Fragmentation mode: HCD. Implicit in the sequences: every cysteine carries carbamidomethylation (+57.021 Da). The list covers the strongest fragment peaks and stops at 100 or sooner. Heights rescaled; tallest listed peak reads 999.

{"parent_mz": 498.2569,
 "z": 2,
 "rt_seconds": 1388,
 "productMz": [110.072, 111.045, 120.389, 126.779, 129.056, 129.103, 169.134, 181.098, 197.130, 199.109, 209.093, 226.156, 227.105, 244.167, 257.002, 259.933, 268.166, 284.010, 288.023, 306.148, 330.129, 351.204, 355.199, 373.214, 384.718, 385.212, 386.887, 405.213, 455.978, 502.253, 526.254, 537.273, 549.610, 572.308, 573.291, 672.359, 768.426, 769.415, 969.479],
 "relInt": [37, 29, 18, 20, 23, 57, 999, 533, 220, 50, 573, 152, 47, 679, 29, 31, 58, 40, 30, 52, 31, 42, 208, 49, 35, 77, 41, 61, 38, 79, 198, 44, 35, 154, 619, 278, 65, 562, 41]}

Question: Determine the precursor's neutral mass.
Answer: 994.499 Da; that is (m/z − 1.00728) times 2.

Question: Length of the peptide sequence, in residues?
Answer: It has 9 residues.

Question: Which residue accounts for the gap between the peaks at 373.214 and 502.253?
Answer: The two peaks differ by 129.039; this matches glutamate (E), residue mass 129.043.

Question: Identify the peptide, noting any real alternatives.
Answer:
1. EPPVAEQ(deam)PK, probability 99%

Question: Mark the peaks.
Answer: 244.167 -> y2 +PK | 373.214 -> y3 +Q(deam) | 502.253 -> y4 +E | 573.291 -> y5 +A | 672.359 -> y6 +V | 769.415 -> y7 +P | 385.212 -> y7 2+ | 227.105 -> b2 +EP | 129.103 -> y1-H2O | 226.156 -> y2-H2O | 355.199 -> y3-H2O | 209.093 -> b2-H2O | 306.148 -> b3-H2O | 405.213 -> b4-H2O | 199.109 -> a2 | 169.134 -> int PV-CO | 197.130 -> int PV | 268.166 -> int PVA | 330.129 -> int AEQ(deam) | 526.254 -> int PVAEQ(deam)

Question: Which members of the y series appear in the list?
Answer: y2, y3, y4, y5, y6 and y7.

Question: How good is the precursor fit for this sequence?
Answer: Against the calculated m/z of 498.2558, the error is +2.1 ppm.